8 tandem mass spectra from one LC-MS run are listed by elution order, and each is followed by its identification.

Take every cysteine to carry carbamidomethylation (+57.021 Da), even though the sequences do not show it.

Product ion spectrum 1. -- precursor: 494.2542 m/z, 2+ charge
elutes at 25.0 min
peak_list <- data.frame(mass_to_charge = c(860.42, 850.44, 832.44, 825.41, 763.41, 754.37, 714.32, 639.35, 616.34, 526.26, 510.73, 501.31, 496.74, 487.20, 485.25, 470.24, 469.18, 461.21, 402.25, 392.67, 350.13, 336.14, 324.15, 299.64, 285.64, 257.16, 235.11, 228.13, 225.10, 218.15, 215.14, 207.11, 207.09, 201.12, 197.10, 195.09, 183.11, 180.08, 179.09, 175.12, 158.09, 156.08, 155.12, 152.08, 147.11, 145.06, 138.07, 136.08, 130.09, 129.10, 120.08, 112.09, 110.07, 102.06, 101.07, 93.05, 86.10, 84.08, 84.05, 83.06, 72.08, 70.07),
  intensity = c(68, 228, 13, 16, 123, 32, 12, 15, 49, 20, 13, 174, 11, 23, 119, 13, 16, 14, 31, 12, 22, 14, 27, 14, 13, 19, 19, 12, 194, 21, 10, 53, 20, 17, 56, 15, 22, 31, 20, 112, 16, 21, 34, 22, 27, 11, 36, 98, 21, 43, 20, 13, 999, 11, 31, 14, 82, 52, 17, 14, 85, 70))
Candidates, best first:
  HSFDVGAVR - 99%
Peak annotations:
- 72.08: Imm-V
- 110.07: Imm-H
- 112.09: Imm-R-NH3
- 120.08: Imm-F
- 158.09: y1-NH3
- 175.12: y1
- 197.10: a2
- 207.09: b2-H2O
- 225.10: b2
- 228.13: int VGA
- 257.16: y2-NH3
- 402.25: y4
- 469.18: b4-H2O
- 485.25: prec-H2O++
- 487.20: b4
- 501.31: y5
- 616.34: y6
- 714.32: b7
- 763.41: y7
- 832.44: y8-H2O
- 850.44: y8
Looks chimeric with: YADIYTSR, charge 2, m/z 494.74; its peaks: b2 235.11, b3 350.13, y4 526.26, y5 639.35, y6 754.37, y7 825.41

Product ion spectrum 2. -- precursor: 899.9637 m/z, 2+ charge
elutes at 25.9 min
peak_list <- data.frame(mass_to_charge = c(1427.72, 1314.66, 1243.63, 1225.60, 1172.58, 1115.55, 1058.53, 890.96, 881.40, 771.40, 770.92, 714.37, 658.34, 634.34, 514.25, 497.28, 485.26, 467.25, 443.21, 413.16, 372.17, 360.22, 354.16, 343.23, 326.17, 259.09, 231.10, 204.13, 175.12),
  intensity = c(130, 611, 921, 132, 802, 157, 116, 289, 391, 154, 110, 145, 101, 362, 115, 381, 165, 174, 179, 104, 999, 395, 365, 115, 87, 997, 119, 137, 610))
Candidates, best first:
  EEILAAGGSLSHHHGVGK - 99%
Peak annotations:
- 204.13: y2
- 231.10: a2
- 259.09: b2
- 354.16: b3-H2O
- 360.22: y4
- 372.17: b3
- 467.25: b4-H2O
- 485.26: b4
- 497.28: y5
- 634.34: y6
- 714.37: y15++
- 770.92: y16++
- 771.40: y7
- 890.96: prec-H2O++
- 1058.53: y10
- 1115.55: y11
- 1172.58: y12
- 1225.60: y13-H2O
- 1243.63: y13
- 1314.66: y14

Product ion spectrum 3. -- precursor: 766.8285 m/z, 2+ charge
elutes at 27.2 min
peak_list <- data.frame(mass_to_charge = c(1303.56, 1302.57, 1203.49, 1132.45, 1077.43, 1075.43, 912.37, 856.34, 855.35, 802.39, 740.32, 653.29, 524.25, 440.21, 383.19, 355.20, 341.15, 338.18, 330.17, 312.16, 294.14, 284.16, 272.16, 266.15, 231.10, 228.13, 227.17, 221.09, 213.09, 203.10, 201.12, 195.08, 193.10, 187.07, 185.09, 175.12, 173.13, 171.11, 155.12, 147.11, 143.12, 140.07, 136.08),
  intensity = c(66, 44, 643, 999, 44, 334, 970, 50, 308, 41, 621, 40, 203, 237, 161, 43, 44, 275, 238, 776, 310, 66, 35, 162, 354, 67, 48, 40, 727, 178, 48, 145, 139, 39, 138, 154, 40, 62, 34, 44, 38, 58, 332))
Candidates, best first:
  ETVAGYGDSEGEYR - 99%
Peak annotations:
- 136.08: Imm-Y
- 143.12: int VA-CO
- 171.11: int VA
- 173.13: int TV-CO
- 175.12: y1
- 187.07: int EG
- 193.10: int GY-CO
- 201.12: int TV
- 203.10: a2
- 213.09: b2-H2O
- 221.09: int GY
- 228.13: int VAG
- 231.10: b2
- 272.16: int TVA
- 312.16: b3-H2O
- 330.17: b3
- 338.18: y2
- 383.19: b4-H2O
- 440.21: b5-H2O
- 524.25: y4
- 653.29: y5
- 740.32: y6
- 855.35: y7
- 912.37: y8
- 1075.43: y9
- 1132.45: y10
- 1203.49: y11

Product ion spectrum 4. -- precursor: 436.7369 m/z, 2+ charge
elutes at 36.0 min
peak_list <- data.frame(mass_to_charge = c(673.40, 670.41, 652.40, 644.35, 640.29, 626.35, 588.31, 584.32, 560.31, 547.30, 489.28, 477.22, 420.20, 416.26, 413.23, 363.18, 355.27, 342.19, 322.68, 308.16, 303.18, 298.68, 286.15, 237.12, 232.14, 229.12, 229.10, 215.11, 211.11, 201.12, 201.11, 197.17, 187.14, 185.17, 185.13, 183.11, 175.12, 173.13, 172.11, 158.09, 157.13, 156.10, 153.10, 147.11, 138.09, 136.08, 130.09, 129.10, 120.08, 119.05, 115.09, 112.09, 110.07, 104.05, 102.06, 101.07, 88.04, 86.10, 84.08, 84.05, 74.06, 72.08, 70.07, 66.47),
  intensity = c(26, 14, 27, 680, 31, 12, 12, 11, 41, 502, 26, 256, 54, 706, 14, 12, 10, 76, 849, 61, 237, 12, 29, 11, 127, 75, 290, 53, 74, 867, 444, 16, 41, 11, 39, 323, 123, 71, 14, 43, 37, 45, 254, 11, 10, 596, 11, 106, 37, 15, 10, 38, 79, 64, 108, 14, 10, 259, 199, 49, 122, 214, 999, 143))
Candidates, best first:
  EVPMLAGR - 99%
Peak annotations:
- 70.07: Imm-P
- 72.08: Imm-V
- 84.05: Imm-E-H2O
- 86.10: Imm-L/I
- 102.06: a1
- 104.05: Imm-M
- 112.09: Imm-R-NH3
- 157.13: int LA-CO
- 158.09: y1-NH3
- 175.12: y1
- 185.13: int LA
- 201.11: int PM-CO
- 201.12: a2
- 211.11: b2-H2O
- 215.11: y2-NH3
- 229.10: int PM
- 229.12: b2
- 232.14: y2
- 286.15: y3-NH3
- 303.18: y3
- 308.16: b3-H2O
- 322.68: y6++
- 342.19: int PML
- 413.23: int PMLA
- 416.26: y4
- 547.30: y5
- 644.35: y6
Looks chimeric with: KIIVDTYGGMGR, charge 3, m/z 437.24; its peaks: b3 355.27, y3 363.18, y4 420.20, y5 477.22, y6 640.29, b6 670.41

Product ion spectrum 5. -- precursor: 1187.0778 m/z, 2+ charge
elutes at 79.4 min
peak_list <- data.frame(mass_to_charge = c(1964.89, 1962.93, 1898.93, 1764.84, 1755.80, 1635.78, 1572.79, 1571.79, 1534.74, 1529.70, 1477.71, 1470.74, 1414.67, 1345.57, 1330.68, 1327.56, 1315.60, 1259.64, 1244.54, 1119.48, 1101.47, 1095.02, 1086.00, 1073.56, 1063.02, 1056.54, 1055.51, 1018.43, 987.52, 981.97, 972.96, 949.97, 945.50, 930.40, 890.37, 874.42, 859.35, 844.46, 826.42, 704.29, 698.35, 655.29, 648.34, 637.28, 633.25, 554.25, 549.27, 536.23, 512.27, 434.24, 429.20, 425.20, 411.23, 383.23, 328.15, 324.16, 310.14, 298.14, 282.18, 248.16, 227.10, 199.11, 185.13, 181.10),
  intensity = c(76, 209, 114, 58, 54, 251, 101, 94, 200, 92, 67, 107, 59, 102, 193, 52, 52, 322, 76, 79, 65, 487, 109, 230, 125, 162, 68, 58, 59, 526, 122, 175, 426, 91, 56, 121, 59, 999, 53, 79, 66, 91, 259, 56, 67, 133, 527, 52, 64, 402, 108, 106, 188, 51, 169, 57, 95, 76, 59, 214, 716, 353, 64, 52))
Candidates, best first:
  LAPEPTETGM[Oxidation]AWQTPVVDWTK - 99%
Peak annotations:
- 181.10: int PT-H2O
- 185.13: b2
- 199.11: int PT
- 227.10: int PE
- 248.16: y2
- 282.18: b3
- 298.14: int APE
- 310.14: int EPT-H2O
- 324.16: int PEP
- 328.15: int EPT
- 383.23: a4
- 411.23: b4
- 425.20: int PEPT
- 429.20: int PTET
- 434.24: y3
- 549.27: y4
- 554.25: int PEPTE
- 633.25: int PTETGM[Oxidation]
- 648.34: y5
- 655.29: int PEPTET
- 698.35: int PVVDWT
- 844.46: y7
- 945.50: y8
- 949.97: y17-CH4SO++
- 972.96: y17-H2O++
- 981.97: y17++
- 1056.54: y9-NH3
- 1063.02: y19-CH4SO++
- 1073.56: y9
- 1086.00: y19-H2O++
- 1095.02: y19++
- 1259.64: y10
- 1330.68: y11
- 1470.74: y13-CH4SO
- 1477.71: y12
- 1529.70: b14
- 1534.74: y13
- 1571.79: y14-CH4SO
- 1572.79: y14-CH4SO M+1
- 1635.78: y14
- 1764.84: y15
- 1898.93: y17-CH4SO
- 1962.93: y17

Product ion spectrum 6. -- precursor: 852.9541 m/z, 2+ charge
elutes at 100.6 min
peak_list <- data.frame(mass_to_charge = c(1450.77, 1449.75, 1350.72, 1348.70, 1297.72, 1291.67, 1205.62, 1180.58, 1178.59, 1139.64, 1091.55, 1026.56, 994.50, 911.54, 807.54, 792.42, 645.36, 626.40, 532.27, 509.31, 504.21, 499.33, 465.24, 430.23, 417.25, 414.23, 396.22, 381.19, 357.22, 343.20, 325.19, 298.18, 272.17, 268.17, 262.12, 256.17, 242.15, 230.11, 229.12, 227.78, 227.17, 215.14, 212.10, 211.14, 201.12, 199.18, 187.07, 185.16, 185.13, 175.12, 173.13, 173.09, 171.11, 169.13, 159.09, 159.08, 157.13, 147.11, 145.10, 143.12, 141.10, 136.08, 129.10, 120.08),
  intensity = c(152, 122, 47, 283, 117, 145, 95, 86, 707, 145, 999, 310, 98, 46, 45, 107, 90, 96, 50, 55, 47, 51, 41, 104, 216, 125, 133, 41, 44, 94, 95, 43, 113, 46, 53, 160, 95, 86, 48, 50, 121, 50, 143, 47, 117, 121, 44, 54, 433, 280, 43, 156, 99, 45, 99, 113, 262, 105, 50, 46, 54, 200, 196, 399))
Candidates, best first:
  ALATGLSPAMFIDLER - 99%
Peak annotations:
- 120.08: Imm-F
- 143.12: int GL-CO
- 145.10: int AT-CO
- 157.13: a2
- 159.08: int TG
- 171.11: int GL
- 173.09: int AT
- 173.13: int LS-CO
- 175.12: y1
- 185.13: b2
- 201.12: int LS
- 212.10: int ATG-H2O
- 229.12: int ID
- 230.11: int ATG
- 256.17: b3
- 298.18: int LSP
- 343.20: int LATG
- 357.22: b4
- 396.22: b5-H2O
- 414.23: b5
- 417.25: y3
- 509.31: b6-H2O
- 532.27: y4
- 645.36: y5
- 792.42: y6
- 994.50: y8
- 1091.55: y9
- 1178.59: y10
- 1291.67: y11
- 1348.70: y12
- 1449.75: y13

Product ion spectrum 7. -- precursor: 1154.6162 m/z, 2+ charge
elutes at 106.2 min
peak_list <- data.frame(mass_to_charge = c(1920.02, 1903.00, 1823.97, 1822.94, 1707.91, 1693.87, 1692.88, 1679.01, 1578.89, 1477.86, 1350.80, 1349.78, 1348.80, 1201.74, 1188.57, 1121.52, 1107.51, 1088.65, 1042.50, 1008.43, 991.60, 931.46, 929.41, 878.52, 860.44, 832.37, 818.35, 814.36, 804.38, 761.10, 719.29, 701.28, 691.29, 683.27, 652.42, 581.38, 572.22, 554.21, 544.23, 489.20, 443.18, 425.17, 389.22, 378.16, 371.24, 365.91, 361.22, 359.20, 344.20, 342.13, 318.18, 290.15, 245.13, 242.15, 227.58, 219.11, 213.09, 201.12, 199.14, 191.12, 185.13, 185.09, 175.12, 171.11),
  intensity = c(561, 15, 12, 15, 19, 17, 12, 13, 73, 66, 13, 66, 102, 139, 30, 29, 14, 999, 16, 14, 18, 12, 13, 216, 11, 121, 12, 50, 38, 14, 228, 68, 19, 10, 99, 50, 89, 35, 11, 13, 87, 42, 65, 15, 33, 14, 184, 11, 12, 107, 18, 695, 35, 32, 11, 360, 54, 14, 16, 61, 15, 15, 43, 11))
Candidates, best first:
  FAAVPDETEFIPLPEAPLPVR - 99%
Peak annotations:
- 171.11: int AV
- 175.12: y1
- 185.09: int PD-CO
- 191.12: a2
- 213.09: int PD
- 219.11: b2
- 242.15: int AAV
- 290.15: b3
- 342.13: int PDE
- 361.22: a4
- 371.24: y3
- 378.16: int TEF
- 389.22: b4
- 443.18: int PDET
- 572.22: int PDETE
- 581.38: y5
- 652.42: y6
- 719.29: int PDETEF
- 878.52: y8
- 991.60: y9
- 1088.65: y10
- 1107.51: b10
- 1201.74: y11
- 1348.80: y12
- 1477.86: y13
- 1578.89: y14
- 1707.91: y15
- 1822.94: y16
- 1903.00: y17-NH3
- 1920.02: y17

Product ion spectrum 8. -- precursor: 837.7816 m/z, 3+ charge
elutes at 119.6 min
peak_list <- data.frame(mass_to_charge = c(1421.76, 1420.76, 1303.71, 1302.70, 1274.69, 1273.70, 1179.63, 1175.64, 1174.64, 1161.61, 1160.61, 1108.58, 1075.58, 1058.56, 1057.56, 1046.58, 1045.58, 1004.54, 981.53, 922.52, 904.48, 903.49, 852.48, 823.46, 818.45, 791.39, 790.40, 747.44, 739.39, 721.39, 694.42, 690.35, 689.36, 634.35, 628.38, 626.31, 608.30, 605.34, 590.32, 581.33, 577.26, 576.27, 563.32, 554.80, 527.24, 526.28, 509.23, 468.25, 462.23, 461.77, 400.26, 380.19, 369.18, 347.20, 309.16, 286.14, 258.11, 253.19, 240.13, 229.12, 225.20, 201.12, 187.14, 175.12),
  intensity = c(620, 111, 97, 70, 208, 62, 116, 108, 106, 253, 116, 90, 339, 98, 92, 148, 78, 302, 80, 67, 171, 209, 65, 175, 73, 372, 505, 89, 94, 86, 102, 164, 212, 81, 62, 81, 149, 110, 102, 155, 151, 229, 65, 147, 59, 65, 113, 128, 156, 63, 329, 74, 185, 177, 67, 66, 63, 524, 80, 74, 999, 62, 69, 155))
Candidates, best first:
  SAPAAEVLLEVEGAVATLTLNDTAR - 99%
Peak annotations:
- 175.12: y1
- 240.13: int APA
- 258.11: int EGA
- 286.14: int VEG
- 309.16: b4-H2O
- 347.20: y3
- 369.18: int PAAE
- 380.19: b5-H2O
- 462.23: y4
- 509.23: b6-H2O
- 527.24: b6
- 576.27: y5
- 581.33: int PAAEVL
- 608.30: b7-H2O
- 626.31: b7
- 689.36: y6
- 721.39: b8-H2O
- 739.39: b8
- 790.40: y7
- 852.48: b9
- 903.49: y8
- 981.53: b10
- 1004.54: y9
- 1057.56: y20++
- 1058.56: y10-NH3
- 1075.58: y10
- 1174.64: y11
- 1175.64: y11 M+1
- 1302.70: y13
- 1303.71: y13 M+1

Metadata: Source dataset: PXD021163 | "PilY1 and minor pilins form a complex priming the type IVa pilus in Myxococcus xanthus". Species: Myxococcus xanthus DK 1622. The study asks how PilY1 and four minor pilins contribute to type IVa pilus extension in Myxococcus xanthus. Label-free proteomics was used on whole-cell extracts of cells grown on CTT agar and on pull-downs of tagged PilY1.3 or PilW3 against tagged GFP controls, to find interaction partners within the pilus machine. Sample details: strain: DK1622 derivative. Digest: trypsin. Spectra from Q Exactive.